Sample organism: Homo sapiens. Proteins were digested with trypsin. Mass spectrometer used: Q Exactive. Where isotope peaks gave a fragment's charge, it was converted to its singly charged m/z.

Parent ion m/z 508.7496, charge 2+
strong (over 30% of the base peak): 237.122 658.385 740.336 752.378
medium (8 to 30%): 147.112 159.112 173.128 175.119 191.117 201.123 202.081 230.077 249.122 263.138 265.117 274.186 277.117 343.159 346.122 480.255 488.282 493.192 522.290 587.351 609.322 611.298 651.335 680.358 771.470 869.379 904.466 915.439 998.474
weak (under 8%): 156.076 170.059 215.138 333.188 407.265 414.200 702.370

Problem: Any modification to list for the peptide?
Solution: No, none.

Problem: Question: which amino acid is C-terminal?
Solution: Lysine, i.e. K.

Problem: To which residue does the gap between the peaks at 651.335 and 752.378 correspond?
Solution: Taking the difference yields 101.043, in agreement with threonine (T), residue mass 101.048.

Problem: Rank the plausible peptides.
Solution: TYTEDFIK
Match confidence: 0.99
Runners-up: none

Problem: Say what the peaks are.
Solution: 147.112 -> y1, 407.265 -> y3, 522.290 -> y4, 651.335 -> y5, 752.378 -> y6, 915.439 -> y7, 265.117 -> b2, 237.122 -> a2, 346.122 -> int. TED, 493.192 -> int. TEDF

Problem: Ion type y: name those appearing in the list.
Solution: y1, y3, y4, y5, y6 and y7.

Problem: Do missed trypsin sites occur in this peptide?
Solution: No missed cleavages.

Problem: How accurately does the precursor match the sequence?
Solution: The expected m/z is 508.7504, making the error -1.6 ppm.

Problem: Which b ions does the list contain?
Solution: b2.